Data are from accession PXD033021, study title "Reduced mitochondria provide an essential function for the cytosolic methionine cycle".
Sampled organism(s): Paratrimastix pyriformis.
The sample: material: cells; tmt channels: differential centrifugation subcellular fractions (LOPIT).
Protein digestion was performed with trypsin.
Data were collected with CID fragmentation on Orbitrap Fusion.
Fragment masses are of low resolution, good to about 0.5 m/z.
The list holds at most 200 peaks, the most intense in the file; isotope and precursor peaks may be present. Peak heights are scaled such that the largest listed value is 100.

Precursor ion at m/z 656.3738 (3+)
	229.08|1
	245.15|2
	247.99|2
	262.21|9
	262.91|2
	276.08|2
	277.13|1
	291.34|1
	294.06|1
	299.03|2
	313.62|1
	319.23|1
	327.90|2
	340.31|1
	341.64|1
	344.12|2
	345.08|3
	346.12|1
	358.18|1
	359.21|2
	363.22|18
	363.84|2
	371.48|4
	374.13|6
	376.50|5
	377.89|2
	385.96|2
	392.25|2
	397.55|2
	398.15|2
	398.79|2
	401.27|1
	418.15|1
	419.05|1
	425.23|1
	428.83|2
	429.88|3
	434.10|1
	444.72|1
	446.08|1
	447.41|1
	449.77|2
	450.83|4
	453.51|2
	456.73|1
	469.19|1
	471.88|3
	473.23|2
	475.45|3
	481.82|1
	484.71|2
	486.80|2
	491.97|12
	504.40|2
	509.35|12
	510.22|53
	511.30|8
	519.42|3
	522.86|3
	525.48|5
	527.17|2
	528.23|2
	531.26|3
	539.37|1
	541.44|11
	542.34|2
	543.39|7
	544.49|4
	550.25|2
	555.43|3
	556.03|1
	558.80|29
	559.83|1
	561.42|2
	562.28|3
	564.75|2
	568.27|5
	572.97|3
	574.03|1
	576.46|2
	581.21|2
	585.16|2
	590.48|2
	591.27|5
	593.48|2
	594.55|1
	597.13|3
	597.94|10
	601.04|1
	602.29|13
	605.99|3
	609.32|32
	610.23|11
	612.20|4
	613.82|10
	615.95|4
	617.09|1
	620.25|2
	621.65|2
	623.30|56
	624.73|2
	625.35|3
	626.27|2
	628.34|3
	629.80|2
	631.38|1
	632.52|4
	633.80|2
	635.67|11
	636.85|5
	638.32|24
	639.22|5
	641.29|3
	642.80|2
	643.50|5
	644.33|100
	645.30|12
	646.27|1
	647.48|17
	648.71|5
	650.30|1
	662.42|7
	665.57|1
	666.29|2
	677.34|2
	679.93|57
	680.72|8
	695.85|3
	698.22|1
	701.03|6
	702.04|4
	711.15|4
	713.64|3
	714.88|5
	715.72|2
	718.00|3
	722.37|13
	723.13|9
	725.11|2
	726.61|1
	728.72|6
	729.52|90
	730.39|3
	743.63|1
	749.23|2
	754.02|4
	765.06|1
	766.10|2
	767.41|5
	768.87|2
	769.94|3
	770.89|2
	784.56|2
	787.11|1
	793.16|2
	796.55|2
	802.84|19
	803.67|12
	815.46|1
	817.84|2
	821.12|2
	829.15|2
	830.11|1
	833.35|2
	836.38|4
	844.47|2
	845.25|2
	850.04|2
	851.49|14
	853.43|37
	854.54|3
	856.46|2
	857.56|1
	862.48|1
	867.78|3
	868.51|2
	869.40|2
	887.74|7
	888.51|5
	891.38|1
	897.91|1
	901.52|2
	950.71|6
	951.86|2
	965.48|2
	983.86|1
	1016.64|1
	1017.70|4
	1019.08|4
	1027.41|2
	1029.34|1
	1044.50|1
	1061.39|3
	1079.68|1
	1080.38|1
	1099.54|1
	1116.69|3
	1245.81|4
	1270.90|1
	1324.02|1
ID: [+229.1629]-TLTVPFEVELVFTSR (secure)
Molecular formula: C89[13C]4H148N19[15N]O26
Theoretical neutral mass: 1966.0978 Da
Mass error: +0.9 ppm
Explained intensity: 53%
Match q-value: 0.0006
Protein match: Mannosyl-oligosaccharide glucosidase (PAPYR_18, A0ABQ8UWK2)
Position in protein: 250-264
Taxon: Paratrimastix pyriformis
Neutral mass: 1966.100 Da
Order not shown by the fragments: T1-V4, F6-E7, S14-R15
Annotation:
245.15 → y2-NH3
262.21 → y2
363.22 → y3
509.35 → b7++
510.22 → y4
511.30 → y4 iso1
558.80 → b8++
591.27 → y5-H2O
609.32 → y5
610.23 → y5 iso1
613.82 → y10++
623.30 → b9++
644.33 → b4
645.30 → b4 iso1
679.93 → b10++
722.37 → y6
729.52 → b11++
802.84 → b12++
851.49 → y7
853.43 → b13++
1116.69 → b8